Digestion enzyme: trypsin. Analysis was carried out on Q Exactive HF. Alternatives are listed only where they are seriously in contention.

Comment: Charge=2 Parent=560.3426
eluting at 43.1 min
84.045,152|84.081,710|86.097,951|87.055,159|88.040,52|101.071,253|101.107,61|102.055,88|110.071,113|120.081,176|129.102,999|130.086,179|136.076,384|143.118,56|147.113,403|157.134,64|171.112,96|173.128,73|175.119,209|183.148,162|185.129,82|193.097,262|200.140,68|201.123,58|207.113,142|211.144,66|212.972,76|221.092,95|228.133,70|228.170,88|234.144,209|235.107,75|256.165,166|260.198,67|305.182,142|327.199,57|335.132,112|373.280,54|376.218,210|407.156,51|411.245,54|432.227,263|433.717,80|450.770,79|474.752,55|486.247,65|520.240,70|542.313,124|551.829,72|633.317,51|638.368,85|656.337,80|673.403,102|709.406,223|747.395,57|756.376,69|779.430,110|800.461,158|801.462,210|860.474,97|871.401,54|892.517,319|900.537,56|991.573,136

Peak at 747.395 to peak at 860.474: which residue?
Measured gap 113.079 versus residue mass 113.084: a match to leucine or isoleucine (L/I).

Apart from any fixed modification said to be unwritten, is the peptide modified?
No, there is none to report.

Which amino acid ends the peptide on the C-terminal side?
The residue is lysine (K).

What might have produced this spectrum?
KVINYELIK (very strong)

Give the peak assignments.
y1-H2O	129.10
L/I immonium	86.10
K-NH3 immonium	84.08
y1	147.11
Y immonium	136.08
y7	892.52
y1-NH3	130.09
N immonium	87.06
E-H2O immonium	84.05
y8	991.57
y6	779.43
b7	860.47
b2	228.17
E immonium	102.06
prec-NH3^2+	551.83
internal-INYE	520.24
y2	260.20
b2-NH3	211.14
a1	101.11
b6	747.40
y3	373.28
internal-NYE	407.16
Likely co-fragmented peptide: ERELQNTVANLHVR, 3+, precursor 560.30. Ions: y1 175.12, y3 411.25, y5 638.37, b5 656.34, y6 709.41